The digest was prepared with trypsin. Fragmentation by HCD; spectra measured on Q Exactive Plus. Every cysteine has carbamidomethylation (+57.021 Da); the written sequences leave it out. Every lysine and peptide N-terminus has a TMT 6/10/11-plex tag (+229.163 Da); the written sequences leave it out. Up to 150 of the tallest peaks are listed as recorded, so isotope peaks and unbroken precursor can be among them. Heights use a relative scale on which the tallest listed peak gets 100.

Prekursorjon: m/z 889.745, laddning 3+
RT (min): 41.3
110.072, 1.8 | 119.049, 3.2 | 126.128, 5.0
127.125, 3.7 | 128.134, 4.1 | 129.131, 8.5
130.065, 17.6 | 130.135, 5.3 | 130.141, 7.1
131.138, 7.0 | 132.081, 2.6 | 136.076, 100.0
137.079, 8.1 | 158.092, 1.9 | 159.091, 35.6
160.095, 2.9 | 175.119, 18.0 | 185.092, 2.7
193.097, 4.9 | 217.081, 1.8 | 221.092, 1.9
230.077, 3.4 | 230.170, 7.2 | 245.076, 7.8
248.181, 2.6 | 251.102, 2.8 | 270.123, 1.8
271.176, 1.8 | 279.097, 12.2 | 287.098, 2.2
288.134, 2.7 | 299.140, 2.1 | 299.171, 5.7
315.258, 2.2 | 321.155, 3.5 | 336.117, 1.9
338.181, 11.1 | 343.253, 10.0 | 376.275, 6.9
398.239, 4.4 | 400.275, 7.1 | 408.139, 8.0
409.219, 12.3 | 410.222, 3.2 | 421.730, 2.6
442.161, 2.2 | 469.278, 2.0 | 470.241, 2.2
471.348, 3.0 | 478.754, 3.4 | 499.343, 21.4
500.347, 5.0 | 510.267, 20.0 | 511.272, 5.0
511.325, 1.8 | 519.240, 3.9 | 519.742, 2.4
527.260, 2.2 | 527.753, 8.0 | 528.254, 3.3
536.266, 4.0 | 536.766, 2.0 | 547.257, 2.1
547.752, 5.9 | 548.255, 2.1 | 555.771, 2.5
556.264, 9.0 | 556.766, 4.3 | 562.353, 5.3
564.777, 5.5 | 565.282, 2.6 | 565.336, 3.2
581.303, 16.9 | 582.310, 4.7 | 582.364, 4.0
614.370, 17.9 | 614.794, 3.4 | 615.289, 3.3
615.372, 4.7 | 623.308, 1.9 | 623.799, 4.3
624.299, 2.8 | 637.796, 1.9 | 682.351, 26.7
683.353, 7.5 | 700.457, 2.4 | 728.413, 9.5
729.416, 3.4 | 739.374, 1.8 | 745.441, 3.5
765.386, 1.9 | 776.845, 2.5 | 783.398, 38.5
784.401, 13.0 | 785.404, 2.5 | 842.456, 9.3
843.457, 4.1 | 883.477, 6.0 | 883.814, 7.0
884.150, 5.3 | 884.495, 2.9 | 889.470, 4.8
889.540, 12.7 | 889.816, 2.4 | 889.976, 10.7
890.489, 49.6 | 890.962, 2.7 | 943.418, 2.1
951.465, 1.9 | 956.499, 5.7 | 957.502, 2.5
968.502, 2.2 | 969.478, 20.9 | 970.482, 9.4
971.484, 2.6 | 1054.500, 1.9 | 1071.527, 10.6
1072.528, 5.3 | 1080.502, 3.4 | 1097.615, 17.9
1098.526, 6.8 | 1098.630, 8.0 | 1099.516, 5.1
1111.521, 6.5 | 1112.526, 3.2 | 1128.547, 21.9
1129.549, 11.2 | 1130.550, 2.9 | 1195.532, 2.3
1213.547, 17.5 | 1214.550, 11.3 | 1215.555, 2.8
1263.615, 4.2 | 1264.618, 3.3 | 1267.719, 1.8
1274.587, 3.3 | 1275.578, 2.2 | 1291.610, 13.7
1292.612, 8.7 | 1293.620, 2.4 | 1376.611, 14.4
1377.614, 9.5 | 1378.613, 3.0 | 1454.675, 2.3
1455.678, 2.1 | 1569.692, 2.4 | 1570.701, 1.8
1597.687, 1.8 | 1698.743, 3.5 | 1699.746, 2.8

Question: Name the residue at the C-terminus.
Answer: Arginine, i.e. R.

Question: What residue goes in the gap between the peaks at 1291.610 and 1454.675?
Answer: The residue matching the gap of 163.065 is tyrosine (Y), residue mass 163.063.

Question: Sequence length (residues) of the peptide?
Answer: 21 residues.

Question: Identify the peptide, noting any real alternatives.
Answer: IGVDNNNDGYYDEWTTATAYR
ID confidence: very high
Competing matches: none close

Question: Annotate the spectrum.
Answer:
| m/z | ion |
|---|---|
| 126.13 | reporter ion |
| 127.13 | reporter ion |
| 128.13 | reporter ion |
| 129.13 | reporter ion |
| 130.14 | reporter ion |
| 130.14 | reporter ion |
| 131.14 | reporter ion |
| 136.08 | Y immonium |
| 137.08 | Y immonium isotope |
| 158.09 | y1-NH3 |
| 159.09 | W immonium |
| 160.10 | W immonium isotope |
| 175.12 | y1 |
| 193.10 | int(GY-CO) |
| 217.08 | int(DE-CO) |
| 221.09 | int(GY) |
| 230.08 | int(DN) |
| 230.17 | intact tag |
| 245.08 | int(DE) |
| 251.10 | int(YD-CO) |
| 270.12 | int(WT-H2O) |
| 279.10 | int(YD) |
| 287.10 | int(NDG) |
| 288.13 | int(WT) |
| 315.26 | a1 |
| 321.16 | y2-NH3 |
| 336.12 | int(DGY) |
| 338.18 | y2 |
| 343.25 | b1 |
| 400.28 | b2 |
| 408.14 | int(YDE) |
| 409.22 | y3 |
| 410.22 | y3 isotope |
| 442.16 | int(YYD) |
| 471.35 | a3 |
| 499.34 | b3 |
| 500.35 | b3 isotope |
| 510.27 | y4 |
| 511.27 | y4 isotope |
| 581.30 | y5 |
| 582.31 | y5 isotope |
| 614.37 | b4 |
| 615.37 | b4 isotope |
| 682.35 | y6 |
| 683.35 | y6 isotope |
| 728.41 | b5 |
| 729.42 | b5 isotope |
| 765.39 | y7-H2O |
| 783.40 | y7 |
| 784.40 | y7 isotope |
| 785.40 | y7 2nd isotope |
| 842.46 | b6 |
| 843.46 | b6 isotope |
| 951.47 | y8-H2O |
| 956.50 | b7 |
| 957.50 | b7 isotope |
| 969.48 | y8 |
| 970.48 | y8 isotope |
| 971.48 | y8 2nd isotope |
| 1054.50 | b8-NH3 |
| 1071.53 | b8 |
| 1072.53 | b8 isotope |
| 1080.50 | y9-H2O |
| 1098.53 | y9 |
| 1111.52 | b9-NH3 |
| 1112.53 | b9-NH3 isotope |
| 1128.55 | b9 |
| 1129.55 | b9 isotope |
| 1130.55 | b9 2nd isotope |
| 1195.53 | y10-H2O |
| 1213.55 | y10 |
| 1214.55 | y10 isotope |
| 1215.56 | y10 2nd isotope |
| 1263.62 | a10 |
| 1264.62 | a10 isotope |
| 1274.59 | b10-NH3 |
| 1291.61 | b10 |
| 1292.61 | b10 isotope |
| 1293.62 | b10 2nd isotope |
| 1376.61 | y11 |
| 1377.61 | y11 isotope |
| 1378.61 | y11 2nd isotope |
| 1454.68 | b11 |
| 1455.68 | b11 isotope |
| 1569.69 | b12 |
| 1570.70 | b12 isotope |
| 1698.74 | b13 |
| 1699.75 | b13 isotope |

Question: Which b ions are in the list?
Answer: b1, b2, b3, b4, b5, b6, b7, b8, b9, b10, b11, b12 and b13.